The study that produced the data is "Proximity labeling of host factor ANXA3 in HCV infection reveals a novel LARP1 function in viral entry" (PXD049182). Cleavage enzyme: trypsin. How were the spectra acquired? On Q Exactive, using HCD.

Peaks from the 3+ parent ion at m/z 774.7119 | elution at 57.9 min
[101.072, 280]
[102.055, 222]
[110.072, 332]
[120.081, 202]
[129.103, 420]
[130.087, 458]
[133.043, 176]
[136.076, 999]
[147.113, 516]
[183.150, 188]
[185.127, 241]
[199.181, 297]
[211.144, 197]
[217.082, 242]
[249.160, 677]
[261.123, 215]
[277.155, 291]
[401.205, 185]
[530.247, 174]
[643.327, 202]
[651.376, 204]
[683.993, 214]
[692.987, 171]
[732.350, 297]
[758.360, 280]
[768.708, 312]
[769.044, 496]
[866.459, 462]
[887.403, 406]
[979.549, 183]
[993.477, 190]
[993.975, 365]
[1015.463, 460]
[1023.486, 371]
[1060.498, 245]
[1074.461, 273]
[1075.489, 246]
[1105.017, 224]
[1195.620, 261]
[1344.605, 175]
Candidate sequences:
#1 LYAEERYPILPEYLQC[+57.0215]VK with a calcium ion in place of two protons (+37.947 Da); the site is not settled: 0.40
#2 other: 0.60
Fragment ions: 136.076 imm Y; 249.160 a2+; 147.113 y1+; 769.044 parent-H2O+++ isotope; 130.087 y1-NH3+; 129.103 y1-H2O+; 1023.486 y16++; 768.708 parent-H2O+++; 277.155 b2+; 101.072 imm Q; 1074.461 y8+; 1105.017 y17++; 102.055 imm E; 133.043 imm C(cam)